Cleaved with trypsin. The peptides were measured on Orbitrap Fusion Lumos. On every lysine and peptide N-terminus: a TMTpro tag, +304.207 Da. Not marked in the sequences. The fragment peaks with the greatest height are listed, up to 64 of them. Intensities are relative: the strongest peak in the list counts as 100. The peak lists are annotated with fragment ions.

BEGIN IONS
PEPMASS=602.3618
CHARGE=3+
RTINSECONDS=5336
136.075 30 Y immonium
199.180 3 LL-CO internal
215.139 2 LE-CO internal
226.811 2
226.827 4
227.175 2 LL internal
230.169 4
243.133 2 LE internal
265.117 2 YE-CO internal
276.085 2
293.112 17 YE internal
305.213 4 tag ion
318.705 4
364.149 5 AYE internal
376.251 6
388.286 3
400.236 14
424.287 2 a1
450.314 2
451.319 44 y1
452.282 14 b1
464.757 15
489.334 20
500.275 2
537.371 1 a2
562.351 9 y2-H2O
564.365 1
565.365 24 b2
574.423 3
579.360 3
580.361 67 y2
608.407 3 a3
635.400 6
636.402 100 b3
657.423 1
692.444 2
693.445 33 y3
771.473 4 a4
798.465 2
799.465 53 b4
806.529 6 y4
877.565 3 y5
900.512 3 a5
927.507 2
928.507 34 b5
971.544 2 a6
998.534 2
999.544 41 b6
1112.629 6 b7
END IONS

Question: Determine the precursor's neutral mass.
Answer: The expression (m/z − 1.00728) × 3 evaluates to 1804.064 Da.

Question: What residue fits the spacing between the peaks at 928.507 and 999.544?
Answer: The difference is 71.037, which corresponds to alanine (A), residue mass 71.037.

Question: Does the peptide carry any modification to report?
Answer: Modifications to report: none.

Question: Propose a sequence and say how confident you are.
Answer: FLAYEALLEK
Estimated confidence: secure, 99%

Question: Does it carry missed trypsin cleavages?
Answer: The peptide contains none.

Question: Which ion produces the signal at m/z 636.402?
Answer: That's b3 at m/z 636.402, in other words the first 3 residues (FLA), charge 1+.

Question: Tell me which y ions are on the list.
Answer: y1, y2, y3, y4 and y5.

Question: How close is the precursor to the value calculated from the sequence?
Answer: The theoretical m/z is 602.3617, which gives an error of +0.2 ppm.